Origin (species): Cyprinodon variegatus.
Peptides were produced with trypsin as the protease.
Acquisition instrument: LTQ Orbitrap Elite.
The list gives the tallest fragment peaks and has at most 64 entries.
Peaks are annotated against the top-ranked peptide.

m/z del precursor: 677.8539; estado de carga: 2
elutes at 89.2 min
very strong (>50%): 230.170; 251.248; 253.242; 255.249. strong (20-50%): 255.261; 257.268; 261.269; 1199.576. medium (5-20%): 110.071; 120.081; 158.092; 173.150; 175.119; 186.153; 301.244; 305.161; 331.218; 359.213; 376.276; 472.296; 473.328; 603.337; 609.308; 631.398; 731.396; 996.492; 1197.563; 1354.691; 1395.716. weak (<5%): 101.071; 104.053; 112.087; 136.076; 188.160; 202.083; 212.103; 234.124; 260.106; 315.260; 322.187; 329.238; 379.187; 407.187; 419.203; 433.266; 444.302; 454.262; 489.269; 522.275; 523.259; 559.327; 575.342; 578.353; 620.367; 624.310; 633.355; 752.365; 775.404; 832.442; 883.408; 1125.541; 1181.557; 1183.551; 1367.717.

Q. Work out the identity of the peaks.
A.
ion	m/z
y1	175.119
y2	322.187
y4	523.259
y5	624.310
y6	752.365
y7	883.408
y8	996.492
b1	359.213
b2	472.296
b3	603.337
b4	731.396
b5	832.442
y1-NH3	158.092
y2-NH3	305.161
y3-NH3	419.203
a1	331.218
a2	444.302
a3	575.342
prec	1354.691
imm(Q)	101.071
imm(M)	104.053
imm(R-NH3)	112.087
imm(F)	120.081
tag ion	230.170

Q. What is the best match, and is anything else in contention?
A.
* [+229.1629]-ELMQTSNFR (confidence 99%)

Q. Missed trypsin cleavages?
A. The peptide contains none.